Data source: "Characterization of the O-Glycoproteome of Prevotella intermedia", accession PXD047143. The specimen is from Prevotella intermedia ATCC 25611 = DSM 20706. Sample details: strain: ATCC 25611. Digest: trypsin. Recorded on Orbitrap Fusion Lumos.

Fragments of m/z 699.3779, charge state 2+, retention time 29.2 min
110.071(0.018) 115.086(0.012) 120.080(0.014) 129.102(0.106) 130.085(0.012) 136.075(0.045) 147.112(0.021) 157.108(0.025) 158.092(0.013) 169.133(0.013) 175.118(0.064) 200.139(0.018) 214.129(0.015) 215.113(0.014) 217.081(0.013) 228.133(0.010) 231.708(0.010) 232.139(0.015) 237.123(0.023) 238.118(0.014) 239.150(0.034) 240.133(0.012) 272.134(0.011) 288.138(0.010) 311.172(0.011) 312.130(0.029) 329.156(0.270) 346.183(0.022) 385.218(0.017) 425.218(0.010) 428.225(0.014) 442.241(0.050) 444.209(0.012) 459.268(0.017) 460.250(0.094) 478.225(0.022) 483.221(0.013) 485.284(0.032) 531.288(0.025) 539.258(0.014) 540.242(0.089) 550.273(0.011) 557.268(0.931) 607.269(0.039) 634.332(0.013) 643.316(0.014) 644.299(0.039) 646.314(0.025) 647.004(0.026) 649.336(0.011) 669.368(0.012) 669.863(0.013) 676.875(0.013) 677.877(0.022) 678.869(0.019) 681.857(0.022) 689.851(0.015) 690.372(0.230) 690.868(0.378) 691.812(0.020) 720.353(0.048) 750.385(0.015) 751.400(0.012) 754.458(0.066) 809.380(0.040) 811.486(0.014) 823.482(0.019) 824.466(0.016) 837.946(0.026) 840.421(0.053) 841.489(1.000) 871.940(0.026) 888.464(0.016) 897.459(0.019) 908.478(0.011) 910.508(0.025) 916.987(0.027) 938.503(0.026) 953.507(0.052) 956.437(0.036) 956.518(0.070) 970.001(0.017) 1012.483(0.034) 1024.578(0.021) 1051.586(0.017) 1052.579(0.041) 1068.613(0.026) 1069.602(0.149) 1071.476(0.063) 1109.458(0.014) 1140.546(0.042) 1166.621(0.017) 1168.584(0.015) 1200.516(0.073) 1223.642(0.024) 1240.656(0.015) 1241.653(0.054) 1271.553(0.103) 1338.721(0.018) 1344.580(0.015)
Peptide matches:
1) RGDIN[+0.9840]SPVLVGGGR | 0.99
Elemental formula: C58H100N20O20; Precursor error: -0.7 ppm; Species: Prevotella intermedia; Order taken from the database: P7-V8
Annotation: y1 = 175.12; y2 = 232.14; y4 = 346.18; y8 = 754.46; y9 = 841.49; y10 = 956.52; y11 = 1069.60; y13 = 1241.65; b2 = 214.13; b3 = 329.16; b4 = 442.24; b5 = 557.27; b6 = 644.30; b8 = 840.42; b9 = 953.51; b10 = 1052.58; b12 = 1166.62; b13 = 1223.64; y1-H2O = 157.11; y1-NH3 = 158.09; y2-NH3 = 215.11; y3-NH3 = 272.13; y5-NH3 = 428.23; y9-H2O = 823.48; y9-NH3 = 824.47; y10-H2O = 938.50; y11-H2O = 1051.59; b3-NH3 = 312.13; b4-NH3 = 425.22; b5-H2O = 539.26; b5-NH3 = 540.24; a10 = 1024.58; precursor-H2O²⁺ = 690.37; precursor-NH3²⁺ = 690.87